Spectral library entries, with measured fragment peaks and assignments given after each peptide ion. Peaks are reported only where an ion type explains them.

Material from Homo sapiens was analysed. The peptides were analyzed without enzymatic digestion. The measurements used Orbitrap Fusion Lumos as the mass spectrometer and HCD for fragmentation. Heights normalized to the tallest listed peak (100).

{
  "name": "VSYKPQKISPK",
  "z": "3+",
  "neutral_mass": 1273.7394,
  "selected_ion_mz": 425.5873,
  "mz": [129.102,130.086,136.076,147.113,159.113,187.107,226.155,244.166,331.198,354.213,399.247,444.282,454.785,463.296,467.298,544.828,554.330,588.343,779.477,797.489,925.584],
  "intensity": [100,6,17,7,12,6,4,11,7,4,6,3,4,14,7,4,7,44,4,79,4],
  "label": ["y1-H2O","y1-NH3","immonium Y","y1","a2","b2","y2-H2O","y2","y3","internal-KPQ","y7(2+)","y4","y8-NH3(2+)","y8(2+)","internal-PQKI","y9(2+)","internal-PQKIS","y10(2+)","y7-H2O","y7","y8"]
}
Chance of being right: 99%

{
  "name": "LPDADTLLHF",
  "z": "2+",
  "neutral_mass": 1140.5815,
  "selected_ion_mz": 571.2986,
  "mz": [110.071,120.081,166.087,183.149,185.093,211.144,213.087,227.176,284.124,303.145,399.152,416.231,488.758,505.751,514.756,613.284,630.364,708.358,726.369,745.389,816.428,839.460,931.453,1028.499],
  "intensity": [20,18,5,14,10,6,14,5,8,37,18,14,7,9,100,7,10,7,20,11,26,6,48,21],
  "label": ["immonium H","immonium F","y1","a2","internal-PD-CO","b2","internal-PD","internal-LL","internal-PDA","y2","internal-PDAD","y3","b9(2+)","y9-H2O(2+)","y9(2+)","b6","y5","b7-H2O","b7","y6","y7","b8","y8","y9"]
}
Chance of being right: 99%

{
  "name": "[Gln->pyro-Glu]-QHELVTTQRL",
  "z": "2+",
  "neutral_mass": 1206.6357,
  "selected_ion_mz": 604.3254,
  "mz": [110.071,132.102,201.123,215.139,221.103,243.134,249.098,288.202,350.146,378.141,399.235,416.261,463.229,473.216,487.262,491.225,517.309,538.778,548.810,562.298,590.293,595.320,600.345,601.332,618.357,673.330,691.346,699.414,717.426,830.510,941.543,959.552],
  "intensity": [2,1,1,1,18,6,54,3,8,84,2,4,16,2,2,62,17,5,1,8,16,11,2,2,100,5,1,2,66,42,4,40],
  "label": ["immonium H","y1","internal-VT","internal-EL-CO","a2","internal-EL","b2","y2","a3","b3","y3-NH3","y3","a4","b4-H2O","internal-TTQR","b4","y4","b9(2+)","y9(2+)","a5","b5","precursor-H2O(2+)","y5-H2O","y5-NH3","y5","b6-H2O","b6","y6-H2O","y6","y7","y8-H2O","y8"]
}
Chance of being right: 99%

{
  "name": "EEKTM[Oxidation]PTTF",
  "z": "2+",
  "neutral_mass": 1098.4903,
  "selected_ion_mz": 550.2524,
  "mz": [120.081,166.086,171.113,181.097,185.092,199.108,203.103,231.098,241.082,249.123,267.134,282.145,300.156,369.177,408.184,458.708,465.234,470.224,571.271,617.260,635.272,815.360,833.368,841.412,916.410,934.420],
  "intensity": [52,95,18,20,10,14,8,24,15,23,94,19,9,8,27,10,39,19,12,100,24,30,16,20,19,11],
  "label": ["immonium F","y1","internal-PT-CO","internal-PT-H2O","internal-TT-H2O","internal-PT","internal-TT","a2","b2-H2O","y2-H2O","y2","internal-PTT-H2O","internal-PTT","b3-H2O","b7-H2O(2+)","b8-H2O(2+)","y4","b4-H2O","b5-CH4SO","b5-H2O","b5","b7-H2O","b7","y7","b8-H2O","b8"]
}
Chance of being right: 99%

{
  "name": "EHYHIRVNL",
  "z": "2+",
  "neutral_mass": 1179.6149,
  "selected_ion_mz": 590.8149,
  "mz": [110.071,136.076,229.119,239.114,249.098,267.109,409.706,412.162,430.172,457.764,501.313,516.262,516.754,525.269,526.294,581.810,614.399,751.459,914.521],
  "intensity": [31,27,8,15,66,52,10,15,35,11,28,14,14,36,25,75,34,71,100],
  "label": ["immonium H","immonium Y","y2-NH3","a2","b2-H2O","b2","b6-H2O(2+)","b3-H2O","b3","y7(2+)","y4","b8-H2O(2+)","b8-NH3(2+)","b8(2+)","y8(2+)","precursor-H2O(2+)","y5","y6","y7"]
}
Chance of being right: 99%